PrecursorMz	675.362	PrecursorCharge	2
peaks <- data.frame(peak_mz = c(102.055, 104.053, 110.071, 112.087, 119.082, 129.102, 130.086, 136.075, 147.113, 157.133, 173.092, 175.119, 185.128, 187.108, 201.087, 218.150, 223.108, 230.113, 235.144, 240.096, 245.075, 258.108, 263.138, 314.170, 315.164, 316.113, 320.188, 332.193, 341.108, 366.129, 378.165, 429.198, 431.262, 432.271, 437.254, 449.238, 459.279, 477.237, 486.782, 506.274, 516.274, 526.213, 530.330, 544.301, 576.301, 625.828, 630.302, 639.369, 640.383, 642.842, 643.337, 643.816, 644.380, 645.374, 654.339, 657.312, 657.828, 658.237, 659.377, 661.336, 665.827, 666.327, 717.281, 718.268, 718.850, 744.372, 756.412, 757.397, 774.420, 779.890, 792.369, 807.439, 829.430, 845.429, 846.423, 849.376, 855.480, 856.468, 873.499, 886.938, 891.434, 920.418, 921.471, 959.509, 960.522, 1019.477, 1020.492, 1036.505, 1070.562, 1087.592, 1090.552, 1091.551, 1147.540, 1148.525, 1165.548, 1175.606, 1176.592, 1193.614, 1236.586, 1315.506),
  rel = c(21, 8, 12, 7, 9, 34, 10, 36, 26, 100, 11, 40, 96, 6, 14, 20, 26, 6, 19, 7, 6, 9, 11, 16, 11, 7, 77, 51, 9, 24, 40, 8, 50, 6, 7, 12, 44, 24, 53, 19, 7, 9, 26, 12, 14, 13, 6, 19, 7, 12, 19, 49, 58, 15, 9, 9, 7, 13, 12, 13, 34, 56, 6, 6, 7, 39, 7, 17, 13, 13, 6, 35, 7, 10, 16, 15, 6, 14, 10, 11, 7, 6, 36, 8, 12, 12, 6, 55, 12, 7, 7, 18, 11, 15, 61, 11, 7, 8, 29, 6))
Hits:
1. VYDVVISDGARR: 0.99
Mods: none
Formula: C58H96N18O19
Explained intensity: 21%
Bonds covered: 8 of 11
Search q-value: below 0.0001
Protein match: Galactokinase (galK, A0A412PBX2)
Location: 371-382
Organism: Bacteroides intestinalis
Order not fixed by the main ion series: S7-D8, G9-R11
Annotation:
112.087  immonium R-NH3
136.075  immonium Y
175.119  y(1)+
235.144  a(2)+
263.138  b(2)+
378.165  b(3)+
449.238  a(4)+
459.279  y(4)+
477.237  b(4)+
486.782  y(9)++
544.301  y(10)++
576.301  b(5)+
625.828  y(11)++
661.336  y(6)+
756.412  y(7)-H2O+
757.397  y(7)-NH3+
774.420  y(7)+
855.480  y(8)-H2O+
856.468  y(8)-NH3+
1070.562  y(10)-NH3+
1087.592  y(10)+
1175.606  b(11)+
Likely also present: LAEDNYNVVNAK [z=2] - y(1)+ 147.113, b(2)+ 185.128, y(2)+ 218.150, b(3)+ 314.170, y(3)+ 332.193, b(4)+ 429.198, y(4)+ 431.262, y(5)+ 530.330, y(7)+ 807.439, y(9)+ 1036.505, y(10)+ 1165.548, y(11)+ 1236.586

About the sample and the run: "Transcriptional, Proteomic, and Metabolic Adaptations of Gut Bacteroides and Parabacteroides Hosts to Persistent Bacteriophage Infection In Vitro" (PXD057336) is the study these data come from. Proteolysis: trypsin. The mass spectrometer used was Orbitrap Exploris 480, with HCD as the fragmentation method.